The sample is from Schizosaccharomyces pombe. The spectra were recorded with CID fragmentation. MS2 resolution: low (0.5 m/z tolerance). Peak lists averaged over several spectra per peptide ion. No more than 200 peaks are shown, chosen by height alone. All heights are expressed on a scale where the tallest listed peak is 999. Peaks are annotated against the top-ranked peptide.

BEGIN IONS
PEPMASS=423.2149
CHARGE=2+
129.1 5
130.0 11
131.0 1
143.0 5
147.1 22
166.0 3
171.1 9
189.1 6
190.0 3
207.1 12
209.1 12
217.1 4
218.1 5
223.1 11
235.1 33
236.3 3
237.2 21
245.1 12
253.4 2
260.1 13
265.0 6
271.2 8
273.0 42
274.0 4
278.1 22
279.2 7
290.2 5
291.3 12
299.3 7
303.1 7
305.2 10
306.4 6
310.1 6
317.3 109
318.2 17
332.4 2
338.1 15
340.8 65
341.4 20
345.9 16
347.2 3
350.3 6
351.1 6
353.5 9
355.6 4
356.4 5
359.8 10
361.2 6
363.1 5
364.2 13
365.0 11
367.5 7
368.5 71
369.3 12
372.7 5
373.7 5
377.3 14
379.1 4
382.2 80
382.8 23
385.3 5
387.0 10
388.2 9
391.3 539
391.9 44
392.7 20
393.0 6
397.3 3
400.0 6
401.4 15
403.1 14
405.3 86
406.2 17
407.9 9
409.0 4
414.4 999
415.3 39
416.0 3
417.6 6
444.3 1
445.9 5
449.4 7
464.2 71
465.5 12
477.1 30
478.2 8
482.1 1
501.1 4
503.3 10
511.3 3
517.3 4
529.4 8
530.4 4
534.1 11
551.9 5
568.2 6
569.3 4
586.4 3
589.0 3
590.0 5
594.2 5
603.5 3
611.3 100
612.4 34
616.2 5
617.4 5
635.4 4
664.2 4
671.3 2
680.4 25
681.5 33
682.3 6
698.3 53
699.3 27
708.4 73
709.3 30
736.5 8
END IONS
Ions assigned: 147.1 y1 +K, 317.3 y3 +GL, 464.2 y4 +F, 611.3 y5 +F, 698.3 y6 +S, 235.1 b2 +M(ox)S, 382.2 b3 +F, 680.4 y6-H2O, 414.4 prec-H2O^2, 612.4 y5 M+1
Best candidate: M(ox)SFFGLK [firm]
Modifications: oxidation on M1
Formula: C40H60N8O10S
Calculated monoisotopic mass: 844.4153 Da
Source protein: ATP synthase subunit J, mitochondrial (atp18, O13931)
Residues: 1-7
Order taken from the database: G5-L6